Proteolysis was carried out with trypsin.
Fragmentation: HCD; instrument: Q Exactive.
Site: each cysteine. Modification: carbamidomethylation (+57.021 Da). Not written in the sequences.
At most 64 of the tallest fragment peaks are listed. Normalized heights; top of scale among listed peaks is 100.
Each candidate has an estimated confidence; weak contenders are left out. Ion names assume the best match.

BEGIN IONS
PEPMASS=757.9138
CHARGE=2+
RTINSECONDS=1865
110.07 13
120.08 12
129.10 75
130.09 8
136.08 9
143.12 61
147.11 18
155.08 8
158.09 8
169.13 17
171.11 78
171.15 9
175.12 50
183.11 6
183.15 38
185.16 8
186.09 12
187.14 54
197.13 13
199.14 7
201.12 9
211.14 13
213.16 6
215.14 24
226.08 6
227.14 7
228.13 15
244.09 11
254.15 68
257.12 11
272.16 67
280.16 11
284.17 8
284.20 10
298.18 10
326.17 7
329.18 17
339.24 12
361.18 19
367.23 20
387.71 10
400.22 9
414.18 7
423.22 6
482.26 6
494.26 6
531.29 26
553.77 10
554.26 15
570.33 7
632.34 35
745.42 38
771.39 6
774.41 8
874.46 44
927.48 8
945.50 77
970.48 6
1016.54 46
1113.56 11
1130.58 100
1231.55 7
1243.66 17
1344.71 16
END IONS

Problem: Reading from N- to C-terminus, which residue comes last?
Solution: R, arginine.

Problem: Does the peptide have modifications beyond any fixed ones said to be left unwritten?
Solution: No, none to report.

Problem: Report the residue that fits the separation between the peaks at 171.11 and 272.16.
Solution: The gap amounts to 101.05; the matching residue is threonine (T) at residue mass 101.05.

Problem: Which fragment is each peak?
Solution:
175.12 y1 +R
361.18 y3 +AD
531.29 y5 +GI
632.34 y6 +T
745.42 y7 +L
874.46 y8 +E
945.50 y9 +A
1016.54 y10 +A
1130.58 y11 +N
1243.66 y12 +I
1344.71 y13 +T
171.11 b2 +AV
272.16 b3 +T
570.33 b6 +INA
158.09 y1-NH3
927.48 y9-H2O
1113.56 y11-NH3
254.15 b3-H2O
367.23 b4-H2O
482.26 b5-NH3
143.12 a2
183.11 internal VT-H2O
186.09 internal NA
187.14 internal TI-CO
197.13 internal TI-H2O
201.12 internal VT
215.14 internal TI
228.13 internal IN
257.12 internal NAA
329.18 internal TIN
400.22 internal TINA

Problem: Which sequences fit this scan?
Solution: AVTINAAELTGIADR
Est. probability: 99%

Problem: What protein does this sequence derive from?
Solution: Amidohydrolase (Cthe_1777, A3DGB9, Acetivibrio thermocellus), residues 341 to 355.

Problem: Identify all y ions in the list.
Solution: y1, y3, y5, y6, y7, y8, y9, y10, y11, y12 and y13.

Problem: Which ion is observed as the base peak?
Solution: Identity of m/z 1130.58: y11 - the last 11 residues (NAAELTGIADR), charge 1+.